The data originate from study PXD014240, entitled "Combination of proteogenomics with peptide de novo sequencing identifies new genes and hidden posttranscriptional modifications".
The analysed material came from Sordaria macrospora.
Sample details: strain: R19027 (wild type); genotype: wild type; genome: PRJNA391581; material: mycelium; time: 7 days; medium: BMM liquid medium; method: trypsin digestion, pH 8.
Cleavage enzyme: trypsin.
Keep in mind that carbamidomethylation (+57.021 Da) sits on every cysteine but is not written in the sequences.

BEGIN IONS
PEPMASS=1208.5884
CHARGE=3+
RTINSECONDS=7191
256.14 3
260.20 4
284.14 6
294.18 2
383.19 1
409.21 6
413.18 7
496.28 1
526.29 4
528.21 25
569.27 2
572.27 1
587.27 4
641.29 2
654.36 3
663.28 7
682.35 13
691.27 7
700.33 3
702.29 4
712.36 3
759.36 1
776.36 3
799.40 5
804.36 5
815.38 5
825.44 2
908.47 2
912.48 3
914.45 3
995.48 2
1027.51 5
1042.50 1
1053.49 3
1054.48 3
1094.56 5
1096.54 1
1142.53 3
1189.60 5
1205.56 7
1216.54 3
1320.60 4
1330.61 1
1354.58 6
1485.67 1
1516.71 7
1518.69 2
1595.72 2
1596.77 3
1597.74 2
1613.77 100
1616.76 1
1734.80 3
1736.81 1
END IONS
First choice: WIGPEVPSEVLPWEDYIPPVDYQVIDDN(-nh3)DIK (toss-up, 40%); alternatively something unlisted (toss-up, 60%)
Precursor neutral mass: 3622.743 Da
Explained peaks:
  260.20 y2
  587.27 y5
  702.29 y6
  815.38 y7
  914.45 y8
  1042.50 y9
  1205.56 y10
  1320.60 y11
  1516.71 y13
  1613.77 y14
  682.35 b6
  995.48 b9
  1094.56 b10
  654.36 a6
  256.14 internal PW-CO
  284.14 internal PW
  294.18 internal PPV
  383.19 internal GPEV
  409.21 internal PPVD
  413.18 internal PWE
  526.29 internal PSEVL
  528.21 internal PWED
  572.27 internal PPVDY
  691.27 internal PWEDY
  700.33 internal PPVDYQ
  804.36 internal PWEDYI